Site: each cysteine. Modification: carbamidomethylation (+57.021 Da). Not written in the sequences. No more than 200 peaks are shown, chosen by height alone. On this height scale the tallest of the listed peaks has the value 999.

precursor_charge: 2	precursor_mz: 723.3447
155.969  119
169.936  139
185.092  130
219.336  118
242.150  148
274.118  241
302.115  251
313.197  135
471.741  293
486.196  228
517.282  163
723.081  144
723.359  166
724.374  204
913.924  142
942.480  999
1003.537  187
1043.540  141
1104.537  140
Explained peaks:
y7 942.480
y7++ 471.741
y8 +T 1043.540
b2 +DW 302.115
b4-H2O 486.196
a2 274.118
int LQ 242.150
Likeliest peptide: DWTTPWENLQR
Confidence in the match: highly likely
Elemental formula: C65H92N18O20
Monoisotopic mass: 1444.6735 Da
Bonds covered: 3 of 10
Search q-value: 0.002
Protein: Protein angel homolog 2 (ANGEL2, Q5VTE6)
Order not fixed by the main ion series: D1-W2, P5-R11

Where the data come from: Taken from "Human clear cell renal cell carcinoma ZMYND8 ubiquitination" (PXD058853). The sample derives from Homo sapiens. The sample: strain: HEK293T; material: cell lysate immunoprecipitate; genotype: overexpression of tagged ZMYND8, ubiquitin and SPOP. Protein cleavage by trypsin. Recorded on LTQ Orbitrap Elite. These are deconvoluted peaks, so an ion of higher charge, the precursor included, can appear at its 1+ m/z.